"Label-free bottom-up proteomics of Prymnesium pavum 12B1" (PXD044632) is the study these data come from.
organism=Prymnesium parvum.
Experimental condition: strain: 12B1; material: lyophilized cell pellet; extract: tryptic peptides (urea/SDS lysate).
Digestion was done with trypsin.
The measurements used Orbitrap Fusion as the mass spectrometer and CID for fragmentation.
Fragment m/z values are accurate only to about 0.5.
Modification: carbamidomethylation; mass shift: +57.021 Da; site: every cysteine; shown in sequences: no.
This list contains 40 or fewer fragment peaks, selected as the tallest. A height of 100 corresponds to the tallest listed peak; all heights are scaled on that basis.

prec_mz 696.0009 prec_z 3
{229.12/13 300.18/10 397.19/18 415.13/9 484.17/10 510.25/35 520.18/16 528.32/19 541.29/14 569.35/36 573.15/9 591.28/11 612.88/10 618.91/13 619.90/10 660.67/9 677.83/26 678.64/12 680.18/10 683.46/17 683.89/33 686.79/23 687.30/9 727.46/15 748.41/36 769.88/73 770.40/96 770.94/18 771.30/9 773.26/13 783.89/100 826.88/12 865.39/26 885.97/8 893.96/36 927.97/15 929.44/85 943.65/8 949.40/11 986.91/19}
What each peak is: 783.89 = y15(2+), 929.44 = y18(2+), 748.41 = y14(2+), 893.96 = y17(2+), 569.35 = y11(2+), 865.39 = y16(2+), 986.91 = y19(2+), 520.18 = b5, 727.46 = y7, 541.29 = y5, 773.26 = b15(2+), 229.12 = b2, 618.91 = y12(2+), 949.40 = b9, 591.28 = b6, 680.18 = b13(2+), 484.17 = y4, 300.18 = b3, 573.15 = b6-18, 943.65 = y9
Top candidate: LDAGYACVVGHESGEGPVLR
Certainty: 0.99
Modifications: only the fixed ones | Calculated mass: 2084.9949 Da | Mass error: -6.7 ppm | Backbone bonds with an ion: 12 of 19 | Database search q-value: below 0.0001 | Protein's organism: Prymnesium parvum | Observed mass: 2084.981 Da